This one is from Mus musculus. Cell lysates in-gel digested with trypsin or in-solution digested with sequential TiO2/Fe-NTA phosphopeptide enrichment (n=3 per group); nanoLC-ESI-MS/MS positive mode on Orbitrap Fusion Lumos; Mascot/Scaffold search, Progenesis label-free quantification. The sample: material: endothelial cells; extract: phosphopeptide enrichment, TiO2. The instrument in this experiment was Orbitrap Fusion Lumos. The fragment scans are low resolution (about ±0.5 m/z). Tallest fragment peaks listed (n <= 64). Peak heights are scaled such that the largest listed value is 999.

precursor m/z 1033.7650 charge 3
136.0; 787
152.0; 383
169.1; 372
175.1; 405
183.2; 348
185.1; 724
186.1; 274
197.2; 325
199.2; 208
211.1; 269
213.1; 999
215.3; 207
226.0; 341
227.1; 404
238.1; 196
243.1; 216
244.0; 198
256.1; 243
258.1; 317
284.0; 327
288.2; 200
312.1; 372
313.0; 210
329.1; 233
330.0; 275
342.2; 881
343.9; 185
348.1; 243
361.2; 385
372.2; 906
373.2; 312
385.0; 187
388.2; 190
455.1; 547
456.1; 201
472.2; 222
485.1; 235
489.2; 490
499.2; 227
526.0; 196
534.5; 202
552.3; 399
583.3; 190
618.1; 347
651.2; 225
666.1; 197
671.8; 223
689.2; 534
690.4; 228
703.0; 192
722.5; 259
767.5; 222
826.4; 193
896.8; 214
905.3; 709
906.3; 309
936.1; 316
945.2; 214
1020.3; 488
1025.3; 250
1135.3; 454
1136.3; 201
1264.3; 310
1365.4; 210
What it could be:
- LVELPVSSQPS[Phospho]AEDSDTEDDSEAEQGER (40%)
- LVELPVSS[Phospho]QPSAEDSDTEDDSEAEQGER (20%)
- LVELPVSSQPSAEDS[Phospho]DTEDDSEAEQGER (20%)
- LVELPVS[Phospho]SQPSAEDSDTEDDSEAEQGER (10%)
From protein: E3 ubiquitin-protein ligase HERC2 (Herc2, Q4U2R1); Residues: 1929-1956; Species: Mus musculus; Precursor neutral mass: 3098.273 Da
Explained peaks, assuming the first:
175.1,y1
361.2,y3
489.2,y4
618.1,y5
689.2,y6
905.3,y8
1020.3,y9
1135.3,y10
1264.3,y11
1365.4,y12
1025.3,y18++
213.1,b2
342.2,b3
455.1,b4
552.3,b5
472.2,y4-NH3
185.1,a2
456.1,b4 iso1
690.4,y6 iso1
1136.3,y10 iso1